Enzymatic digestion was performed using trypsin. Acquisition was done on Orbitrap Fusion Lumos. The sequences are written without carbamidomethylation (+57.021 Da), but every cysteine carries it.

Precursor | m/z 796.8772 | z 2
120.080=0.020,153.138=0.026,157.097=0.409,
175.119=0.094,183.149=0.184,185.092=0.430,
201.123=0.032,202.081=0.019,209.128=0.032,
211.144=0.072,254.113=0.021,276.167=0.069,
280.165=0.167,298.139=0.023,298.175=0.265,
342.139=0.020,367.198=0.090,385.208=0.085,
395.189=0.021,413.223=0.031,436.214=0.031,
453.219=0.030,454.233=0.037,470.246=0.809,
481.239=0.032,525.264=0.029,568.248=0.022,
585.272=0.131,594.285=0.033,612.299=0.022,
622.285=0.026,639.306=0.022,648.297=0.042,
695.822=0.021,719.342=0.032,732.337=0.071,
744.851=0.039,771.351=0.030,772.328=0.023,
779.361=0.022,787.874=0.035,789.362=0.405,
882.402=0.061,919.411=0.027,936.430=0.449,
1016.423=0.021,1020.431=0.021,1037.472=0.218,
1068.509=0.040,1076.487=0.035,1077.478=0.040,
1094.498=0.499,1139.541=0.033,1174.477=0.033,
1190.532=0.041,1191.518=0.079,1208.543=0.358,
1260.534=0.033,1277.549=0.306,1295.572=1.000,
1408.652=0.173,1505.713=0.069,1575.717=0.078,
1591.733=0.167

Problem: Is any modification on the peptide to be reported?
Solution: The answer is no.

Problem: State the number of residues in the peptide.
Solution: It has 15 residues.

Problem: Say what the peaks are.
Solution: 120.080 is immonium F; 157.097 is a2; 175.119 is y1; 183.149 is int. PI-28; 185.092 is b2; 201.123 is int. IS; 202.081 is int. SN; 211.144 is int. PI; 276.167 is y2; 280.165 is b3-18; 298.175 is b3; 367.198 is b4-18; 385.208 is b4; 395.189 is y7^2; 413.223 is y3; 453.219 is y4-17; 470.246 is y4; 481.239 is b5-18; 568.248 is y5-17; 585.272 is y5; 639.306 is b7-18; 648.297 is y12^2; 695.822 is y13-18^2; 732.337 is y6; 744.851 is y14-17^2; 771.351 is y7-18; 772.328 is y7-17; 787.874 is prec-18^2; 789.362 is y7; 919.411 is y8-17; 936.430 is y8; 1037.472 is y9; 1076.487 is y10-18; 1077.478 is y10-17; 1094.498 is y10; 1190.532 is y11-18; 1191.518 is y11-17; 1208.543 is y11; 1295.572 is y12; 1408.652 is y13; 1505.713 is y14

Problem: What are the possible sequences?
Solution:
- SPISNGTFGFDGHTR [firm, 99%]

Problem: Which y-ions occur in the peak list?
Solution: y1, y2, y3, y4, y5, y6, y7, y8, y9, y10, y11, y12, y13 and y14.

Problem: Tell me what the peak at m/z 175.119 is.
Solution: m/z 175.119 is labelled y1, which refers to the last residue (R), charge 1+.

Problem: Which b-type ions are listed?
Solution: b2, b3 and b4.

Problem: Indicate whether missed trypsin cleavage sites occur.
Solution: There are none.